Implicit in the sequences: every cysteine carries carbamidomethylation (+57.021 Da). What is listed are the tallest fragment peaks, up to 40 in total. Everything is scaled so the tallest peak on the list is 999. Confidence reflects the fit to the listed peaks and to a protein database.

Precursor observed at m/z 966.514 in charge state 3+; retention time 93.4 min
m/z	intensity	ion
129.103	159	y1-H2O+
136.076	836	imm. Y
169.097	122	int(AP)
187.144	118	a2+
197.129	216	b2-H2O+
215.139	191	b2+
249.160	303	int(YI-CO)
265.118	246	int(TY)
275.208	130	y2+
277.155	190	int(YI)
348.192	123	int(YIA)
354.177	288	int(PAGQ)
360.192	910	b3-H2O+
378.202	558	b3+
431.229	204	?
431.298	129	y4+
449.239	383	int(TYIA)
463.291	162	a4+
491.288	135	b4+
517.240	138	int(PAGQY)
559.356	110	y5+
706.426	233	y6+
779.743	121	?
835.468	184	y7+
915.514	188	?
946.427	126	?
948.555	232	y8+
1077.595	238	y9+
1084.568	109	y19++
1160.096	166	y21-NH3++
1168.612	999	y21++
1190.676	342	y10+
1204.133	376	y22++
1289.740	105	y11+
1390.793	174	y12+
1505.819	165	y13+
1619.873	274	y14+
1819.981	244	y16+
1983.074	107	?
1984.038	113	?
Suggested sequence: ITYIAPAGQYSLNDTVLELEFQGVKK - 99%
Modifications: none; Chemical formula: C133H209N31O41; Matched intensity: 92%; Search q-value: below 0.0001; Order not shown by the fragments: I1-T2, P6-A7, G8-Y10, S11-L12, G23-V24

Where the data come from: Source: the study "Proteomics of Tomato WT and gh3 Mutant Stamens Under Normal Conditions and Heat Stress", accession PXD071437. The sample is from Solanum lycopersicum. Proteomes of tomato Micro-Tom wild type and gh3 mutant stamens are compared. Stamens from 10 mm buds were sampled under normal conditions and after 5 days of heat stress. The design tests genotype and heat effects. Stamens ground, lysed in SDT buffer, FASP tryptic digestion, nano-UPLC coupled to Q Exactive Plus orbitrap mass spectrometer. Sample conditions: strain: Micro-Tom; material: stamens from 10 mm floral buds. The peptides result from digestion with trypsin.